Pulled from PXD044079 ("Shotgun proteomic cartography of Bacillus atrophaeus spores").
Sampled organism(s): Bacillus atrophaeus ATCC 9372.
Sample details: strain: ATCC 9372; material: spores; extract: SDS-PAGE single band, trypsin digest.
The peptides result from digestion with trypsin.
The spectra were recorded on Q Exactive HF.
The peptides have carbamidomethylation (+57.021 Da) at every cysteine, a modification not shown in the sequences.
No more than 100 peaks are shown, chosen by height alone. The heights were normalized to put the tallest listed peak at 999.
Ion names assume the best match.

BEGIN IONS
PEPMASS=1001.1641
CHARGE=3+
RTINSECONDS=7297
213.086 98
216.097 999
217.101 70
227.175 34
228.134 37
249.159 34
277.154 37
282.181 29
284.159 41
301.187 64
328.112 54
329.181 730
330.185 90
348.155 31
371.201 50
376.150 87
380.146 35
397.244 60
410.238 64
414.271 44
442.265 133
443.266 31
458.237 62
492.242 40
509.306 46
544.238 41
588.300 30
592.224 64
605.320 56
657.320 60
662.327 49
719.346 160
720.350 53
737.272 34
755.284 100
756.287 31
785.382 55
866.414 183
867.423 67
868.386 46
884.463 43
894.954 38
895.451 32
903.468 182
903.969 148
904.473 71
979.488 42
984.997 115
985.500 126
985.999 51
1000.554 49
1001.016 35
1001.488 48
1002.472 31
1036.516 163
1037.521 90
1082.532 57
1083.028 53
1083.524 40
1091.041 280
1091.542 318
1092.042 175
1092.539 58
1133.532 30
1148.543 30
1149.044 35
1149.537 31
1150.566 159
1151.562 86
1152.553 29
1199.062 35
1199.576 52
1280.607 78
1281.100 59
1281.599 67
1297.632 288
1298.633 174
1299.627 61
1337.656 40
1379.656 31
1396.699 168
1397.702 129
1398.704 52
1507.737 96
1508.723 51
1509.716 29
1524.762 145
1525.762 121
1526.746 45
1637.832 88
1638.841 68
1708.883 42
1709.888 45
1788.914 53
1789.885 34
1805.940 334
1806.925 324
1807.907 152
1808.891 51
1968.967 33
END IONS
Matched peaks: 371.20 y(3); 458.24 y(4); 662.33 y(6); 719.35 y(7); 866.41 y(8); 979.49 y(9); 1036.52 y(10); 1150.57 y(11); 1297.63 y(12); 1396.70 y(13); 1524.76 y(14); 1637.83 y(15); 1708.88 y(16); 1805.94 y(17); 903.47 y(17)^2+; 1968.97 y(18); 985.00 y(18)^2+; 1091.04 y(20)^2+; 1148.54 y(21)^2+; 1199.06 y(22)^2+; 1280.61 y(23)^2+; 216.10 b(2); 329.18 b(3); 442.27 b(4); 605.32 b(5); 1133.53 y(11)-NH3; 1379.66 y(13)-NH3; 1507.74 y(14)-NH3; 1788.91 y(17)-NH3; 894.95 y(17)-NH3^2+; 1082.53 y(20)-NH3^2+; 588.30 b(5)-NH3; 301.19 a(3); 414.27 a(4); 213.09 internal-DP; 227.18 internal-II; 228.13 internal-NI; 249.16 internal-IY-CO; 277.15 internal-IY; 282.18 internal-PAL; 328.11 internal-DPD; 376.15 internal-PDY; 380.15 internal-YTD; 410.24 internal-PALQ; 509.31 internal-PALQV; 544.24 internal-PDYPA; 657.32 internal-PDYPAL; 217.10 b(2) isotope; 330.19 b(3) isotope; 443.27 b(4) isotope; 720.35 y(7) isotope; 867.42 y(8) isotope; 895.45 y(17)-NH3^2+ isotope; 903.97 y(17)^2+ isotope; 904.47 y(17)^2+ 2nd isotope; 985.50 y(18)^2+ isotope; 986.00 y(18)^2+ 2nd isotope; 1037.52 y(10) isotope; 1083.03 y(20)-NH3^2+ isotope; 1083.52 y(20)-NH3^2+ 2nd isotope; 1091.54 y(20)^2+ isotope; 1092.04 y(20)^2+ 2nd isotope; 1092.54 y(20)^2+ 3rd isotope; 1149.04 y(21)^2+ isotope; 1149.54 y(21)^2+ 2nd isotope; 1151.56 y(11) isotope; 1281.10 y(23)^2+ isotope; 1281.60 y(23)^2+ 2nd isotope; 1298.63 y(12) isotope; 1299.63 y(12) 2nd isotope; 1397.70 y(13) isotope; 1398.70 y(13) 2nd isotope; 1525.76 y(14) isotope; 1638.84 y(15) isotope; 1709.89 y(16) isotope
Peptide call: TNIIYTDPDYPALQVFNGLFGGFSHSK
Probability: 99%
Modified residues: none | Elemental formula: C140H201N33O41 | Species: Bacillus atrophaeus | Measured neutral mass: 3000.470 Da | Order taken from the database: T1-N2, P8-D9, G22-F23, H25-K27